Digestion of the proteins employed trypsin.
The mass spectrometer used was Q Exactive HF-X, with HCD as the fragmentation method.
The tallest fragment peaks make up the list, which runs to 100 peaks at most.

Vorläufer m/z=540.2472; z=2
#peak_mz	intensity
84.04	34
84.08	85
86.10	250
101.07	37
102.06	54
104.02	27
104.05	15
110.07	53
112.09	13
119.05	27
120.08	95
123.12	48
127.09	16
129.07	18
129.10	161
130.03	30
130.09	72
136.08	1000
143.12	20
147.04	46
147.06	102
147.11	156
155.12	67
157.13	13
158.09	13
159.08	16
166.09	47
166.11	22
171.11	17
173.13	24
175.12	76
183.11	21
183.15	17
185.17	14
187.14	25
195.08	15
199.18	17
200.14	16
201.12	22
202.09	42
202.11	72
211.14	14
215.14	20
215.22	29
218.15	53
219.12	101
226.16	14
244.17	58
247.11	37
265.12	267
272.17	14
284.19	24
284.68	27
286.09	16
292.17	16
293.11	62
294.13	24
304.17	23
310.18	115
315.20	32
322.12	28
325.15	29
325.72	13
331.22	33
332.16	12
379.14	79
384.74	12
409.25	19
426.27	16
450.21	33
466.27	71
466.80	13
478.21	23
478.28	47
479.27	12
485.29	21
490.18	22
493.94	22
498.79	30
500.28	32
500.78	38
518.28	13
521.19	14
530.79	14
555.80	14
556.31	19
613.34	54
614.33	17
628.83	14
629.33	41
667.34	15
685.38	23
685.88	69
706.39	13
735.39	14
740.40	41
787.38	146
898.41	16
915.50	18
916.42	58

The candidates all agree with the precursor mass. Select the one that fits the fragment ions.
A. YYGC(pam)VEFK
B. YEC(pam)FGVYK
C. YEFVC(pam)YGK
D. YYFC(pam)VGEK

Pick B, YEC(pam)FGVYK. Matched b and y ions: 2 for A, 7 for B, 4 for C and 2 for D.

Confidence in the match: 0.90
Annotated peaks: 84.04 = immonium E-H2O | 84.08 = immonium K-NH3 | 102.06 = immonium E | 120.08 = immonium F | 129.10 = y(1)-H2O | 130.09 = y(1)-NH3 | 136.08 = immonium Y | 147.11 = y(1) | 265.12 = a(2) | 292.17 = y(2)-H2O | 293.11 = b(2) | 294.13 = C(pam)F-CO internal | 304.17 = FGV internal | 310.18 = y(2) | 322.12 = C(pam)F internal | 379.14 = C(pam)FG internal | 466.27 = y(4) | 478.21 = C(pam)FGV internal | 613.34 = y(5) | 787.38 = y(6) | 898.41 = y(7)-H2O | 916.42 = y(7)